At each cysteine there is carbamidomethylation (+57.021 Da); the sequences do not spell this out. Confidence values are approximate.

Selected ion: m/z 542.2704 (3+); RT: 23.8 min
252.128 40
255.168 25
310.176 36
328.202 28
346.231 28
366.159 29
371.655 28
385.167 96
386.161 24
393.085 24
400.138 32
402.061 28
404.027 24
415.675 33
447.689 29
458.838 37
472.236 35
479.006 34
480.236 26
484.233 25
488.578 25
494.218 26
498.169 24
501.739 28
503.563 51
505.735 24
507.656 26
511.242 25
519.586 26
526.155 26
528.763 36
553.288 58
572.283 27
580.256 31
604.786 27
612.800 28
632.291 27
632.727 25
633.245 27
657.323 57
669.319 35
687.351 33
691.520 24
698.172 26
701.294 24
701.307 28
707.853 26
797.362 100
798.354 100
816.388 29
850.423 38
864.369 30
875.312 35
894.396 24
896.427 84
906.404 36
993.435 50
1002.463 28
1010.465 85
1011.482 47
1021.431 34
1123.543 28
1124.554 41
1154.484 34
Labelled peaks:
y2 310.176
y4 553.288
y6 797.362
y7 896.427
y8 1010.465
y8++ 505.735
y9 1123.543
y10++ 612.800
y8-NH3 993.435
b5-H2O 484.233
internal VEDK 472.236
Leading candidate: VDVSTLNVEDKDYK, probability 99%
Monoisotopic mass: 1623.7992 Da
Explained intensity: 24%
Bond coverage: 7 of 13
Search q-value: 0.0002
Observed mass: 1623.789 Da
Peptide ends: one end was not made by the enzyme
Residues whose order the peaks leave open: V1-S4, E9-D10, K11-D12, Y13-K14

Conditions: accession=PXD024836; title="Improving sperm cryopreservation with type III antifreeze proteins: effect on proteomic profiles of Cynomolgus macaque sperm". The sample: organism: Macaca fascicularis; material: sperm. Digestion enzyme: trypsin. Instrument | timsTOF Pro.